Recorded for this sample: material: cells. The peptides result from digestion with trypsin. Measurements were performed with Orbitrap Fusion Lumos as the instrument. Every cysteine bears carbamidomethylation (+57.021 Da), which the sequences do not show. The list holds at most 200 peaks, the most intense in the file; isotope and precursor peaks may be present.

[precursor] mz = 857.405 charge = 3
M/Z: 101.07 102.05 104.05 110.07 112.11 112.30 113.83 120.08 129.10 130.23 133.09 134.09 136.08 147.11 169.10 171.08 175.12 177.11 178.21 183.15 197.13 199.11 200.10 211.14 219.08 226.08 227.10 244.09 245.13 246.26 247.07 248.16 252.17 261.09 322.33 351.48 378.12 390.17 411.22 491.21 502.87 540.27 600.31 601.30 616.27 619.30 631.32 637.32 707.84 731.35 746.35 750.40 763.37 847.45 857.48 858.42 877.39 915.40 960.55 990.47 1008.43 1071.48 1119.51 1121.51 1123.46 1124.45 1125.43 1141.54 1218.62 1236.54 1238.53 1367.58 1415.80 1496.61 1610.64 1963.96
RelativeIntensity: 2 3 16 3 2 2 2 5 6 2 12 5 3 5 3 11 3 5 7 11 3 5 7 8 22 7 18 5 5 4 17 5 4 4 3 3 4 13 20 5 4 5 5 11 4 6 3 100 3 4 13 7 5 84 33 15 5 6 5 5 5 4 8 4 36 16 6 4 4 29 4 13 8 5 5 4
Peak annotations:
* 147.11 = y1 +K
* 248.16 = y2 +T
* 411.22 = y3 +Y
* 540.27 = y4 +E
* 637.32 = y5 +P
* 750.40 = y6 +L
* 847.45 = y7 +P
* 960.55 = y8 +L
* 247.07 = b2 +DM
* 378.12 = b3 +M
* 1008.43 = b8
* 1123.46 = b9 +D
* 1236.54 = b10 +L
* 1367.58 = b11 +M
* 1496.61 = b12 +E
* 1610.64 = b13 +N
* 129.10 = y1-H2O
* 619.30 = y5-H2O
* 1071.48 = b18-H2O 2+
* 219.08 = a2
* 183.15 = int(LP-CO)
* 199.11 = int(PT)
* 211.14 = int(LP)
* 226.08 = int(EN-H2O)
* 227.10 = int(PE)
* 244.09 = int(EN)
* 245.13 = int(LM)
* 261.09 = int(ME)
* 390.17 = int(PEY)
* 600.31 = int(PLPEY)
* 631.32 = int(PTRFE)
* 746.35 = int(PTRFED)
* 102.05 = immonium E
* 104.05 = immonium M
* 120.08 = immonium F
* 136.08 = immonium Y
Suggested sequence: DMMPTRFEDLMENLPLPEYTK, 99%
Modifications: none | Calculated monoisotopic mass: 2569.1903 Da | Explained intensity: 68% | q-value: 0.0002 | Observed mass: 2569.193 Da | Order taken from the database: D1-M2, P4-E8